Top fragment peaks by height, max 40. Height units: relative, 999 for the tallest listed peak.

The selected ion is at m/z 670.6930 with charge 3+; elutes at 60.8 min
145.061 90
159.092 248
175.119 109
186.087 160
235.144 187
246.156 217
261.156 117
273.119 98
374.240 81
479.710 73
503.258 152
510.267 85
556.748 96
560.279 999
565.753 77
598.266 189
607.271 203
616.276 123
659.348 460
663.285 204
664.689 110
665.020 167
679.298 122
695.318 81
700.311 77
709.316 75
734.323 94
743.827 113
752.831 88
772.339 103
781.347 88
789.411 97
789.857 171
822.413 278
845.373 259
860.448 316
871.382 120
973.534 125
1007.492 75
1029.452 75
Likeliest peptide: none found
Measured neutral mass: 2009.057 Da

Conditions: Digest: trypsin. Instrument: Q Exactive HF; fragmentation: HCD.